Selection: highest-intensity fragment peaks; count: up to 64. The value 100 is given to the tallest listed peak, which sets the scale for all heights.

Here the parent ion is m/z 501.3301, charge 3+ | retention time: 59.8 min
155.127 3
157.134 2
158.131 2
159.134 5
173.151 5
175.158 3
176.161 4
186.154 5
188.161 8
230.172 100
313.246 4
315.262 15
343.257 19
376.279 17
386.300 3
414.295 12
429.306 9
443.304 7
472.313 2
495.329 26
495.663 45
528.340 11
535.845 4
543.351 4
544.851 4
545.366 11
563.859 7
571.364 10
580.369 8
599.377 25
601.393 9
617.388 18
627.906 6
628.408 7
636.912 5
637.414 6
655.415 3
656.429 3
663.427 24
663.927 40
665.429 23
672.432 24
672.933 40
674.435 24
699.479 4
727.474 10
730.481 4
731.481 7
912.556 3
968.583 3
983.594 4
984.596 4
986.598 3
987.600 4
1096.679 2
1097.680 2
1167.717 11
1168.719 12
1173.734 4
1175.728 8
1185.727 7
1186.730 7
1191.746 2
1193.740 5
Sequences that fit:
- [TMT6plex]-LANK[TMT6plex]P[Oxidation]QK[TMT6plex], 65%
- other, 35%
Fragment annotation: 230.172: tag ion, 315.262: a1, 343.257: b1, 376.279: y1, 386.300: a2, 414.295: b2, 443.304: b4(2+), 495.329: precursor-H2O(3+), 495.663: precursor-H2O(3+) isotope, 528.340: b3, 543.351: ANK[TMT6plex] internal, 544.851: y5(2+), 563.859: b6(2+), 580.369: y6(2+), 599.377: y3-H2O, 617.388: y3

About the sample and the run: Sample organism: Desulfitobacterium hafniense DCB-2. Sample conditions: strain: DCB-2; material: cells; extract: OFF-Gel peptide fraction; fraction: 12. The proteins had been digested by trypsin. For these measurements the instrument was Orbitrap Fusion Lumos and fragmentation was done by HCD.